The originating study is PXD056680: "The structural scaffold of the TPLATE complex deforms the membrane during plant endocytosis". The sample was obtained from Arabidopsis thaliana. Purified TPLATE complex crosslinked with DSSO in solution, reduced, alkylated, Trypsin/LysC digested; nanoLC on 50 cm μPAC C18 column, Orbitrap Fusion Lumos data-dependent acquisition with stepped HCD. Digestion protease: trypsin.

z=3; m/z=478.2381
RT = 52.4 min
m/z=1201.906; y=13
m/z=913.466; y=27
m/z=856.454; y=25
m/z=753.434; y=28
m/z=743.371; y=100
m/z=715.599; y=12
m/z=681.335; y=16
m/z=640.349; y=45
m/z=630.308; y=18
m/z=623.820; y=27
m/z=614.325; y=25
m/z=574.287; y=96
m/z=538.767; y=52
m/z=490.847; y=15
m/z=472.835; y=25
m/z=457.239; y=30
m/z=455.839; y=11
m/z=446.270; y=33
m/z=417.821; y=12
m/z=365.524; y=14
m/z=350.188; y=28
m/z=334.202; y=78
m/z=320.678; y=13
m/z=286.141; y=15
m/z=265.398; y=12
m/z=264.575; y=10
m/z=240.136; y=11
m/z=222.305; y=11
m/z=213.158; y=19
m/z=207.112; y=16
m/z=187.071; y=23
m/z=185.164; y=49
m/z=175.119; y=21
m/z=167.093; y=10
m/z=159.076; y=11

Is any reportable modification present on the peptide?
Modified: yes (carbamidomethylation on C6 and carbamidomethylation on H8).

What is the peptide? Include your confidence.
ADVAYC(cam)IH(cam)ALSR
Confidence: 90%

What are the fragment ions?
175.119  y1
446.270  y4
640.349  y5
320.678  y5++
753.434  y6
913.466  y7
457.239  y7++
538.767  y8++
574.287  y9++
623.820  y10++
681.335  y11++
187.071  b2
286.141  b3
159.076  a2

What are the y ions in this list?
y1, y4, y5, y6, y7, y8, y9, y10 and y11.

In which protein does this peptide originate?
Putative clathrin assembly protein At1g14910 (At1g14910, P94017), residues 66 to 77; the same sequence is also encoded elsewhere (other genes: 8).

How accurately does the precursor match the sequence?
Calculated m/z 478.2382 implies an error of -0.3 ppm.